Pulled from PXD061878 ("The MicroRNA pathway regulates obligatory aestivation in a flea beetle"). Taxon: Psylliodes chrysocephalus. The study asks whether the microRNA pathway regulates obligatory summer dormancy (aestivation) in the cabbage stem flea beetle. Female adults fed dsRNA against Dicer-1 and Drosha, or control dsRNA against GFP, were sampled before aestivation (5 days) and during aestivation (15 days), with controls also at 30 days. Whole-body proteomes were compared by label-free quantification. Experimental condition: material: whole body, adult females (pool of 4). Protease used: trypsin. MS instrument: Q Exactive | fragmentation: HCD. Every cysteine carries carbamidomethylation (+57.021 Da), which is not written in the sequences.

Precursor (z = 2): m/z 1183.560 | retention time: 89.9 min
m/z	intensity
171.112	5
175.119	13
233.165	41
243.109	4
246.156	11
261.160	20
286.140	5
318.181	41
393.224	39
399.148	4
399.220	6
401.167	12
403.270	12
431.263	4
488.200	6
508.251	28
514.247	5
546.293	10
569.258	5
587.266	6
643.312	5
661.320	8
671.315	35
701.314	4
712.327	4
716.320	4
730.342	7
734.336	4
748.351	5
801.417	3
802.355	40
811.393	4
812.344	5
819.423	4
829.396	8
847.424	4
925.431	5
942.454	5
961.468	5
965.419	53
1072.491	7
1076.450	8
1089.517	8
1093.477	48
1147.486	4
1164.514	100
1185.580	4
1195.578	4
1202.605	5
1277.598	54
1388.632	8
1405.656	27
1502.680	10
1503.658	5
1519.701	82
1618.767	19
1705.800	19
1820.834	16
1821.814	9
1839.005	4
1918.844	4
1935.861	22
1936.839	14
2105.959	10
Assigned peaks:
* 175.12 = y1 +R
* 246.16 = y2 +A
* 393.22 = y3 +F
* 508.25 = y4 +D
* 671.32 = y5 +Y
* 802.36 = y6 +M
* 965.42 = y7 +Y
* 1093.48 = y8 +Q
* 1164.51 = y9 +A
* 1277.60 = y10 +L
* 1405.66 = y11 +Q
* 1519.70 = y12 +N
* 1618.77 = y13 +V
* 1705.80 = y14 +S
* 1820.83 = y15 +D
* 1935.86 = y16 +D
* 2105.96 = y18 +GL
* 261.16 = b2 +FI
* 318.18 = b3 +G
* 431.26 = b4 +L
* 546.29 = b5 +D
* 661.32 = b6 +D
* 748.35 = b7 +S
* 847.42 = b8 +V
* 961.47 = b9 +N
* 1089.52 = b10 +Q
* 1202.61 = b11 +L
* 1076.45 = y8-NH3
* 1147.49 = y9-NH3
* 1388.63 = y11-NH3
* 1502.68 = y12-NH3
* 643.31 = b6-H2O
* 730.34 = b7-H2O
* 1072.49 = b10-NH3
* 1185.58 = b11-NH3
* 233.17 = a2
* 403.27 = a4
* 819.42 = a8
* 171.11 = internal-IG
* 243.11 = internal-NQ
* 286.14 = internal-GLD
* 399.22 = internal-IGLD
* 401.17 = internal-GLDD
Possible peptides:
#1 FIGLDDSVNQLAQYMYDFAR (prob. 99%)
Cleavages seen: 18 of 19
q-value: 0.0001
Measured neutral mass: 2365.105 Da
Residues the ladder does not order: F1-I2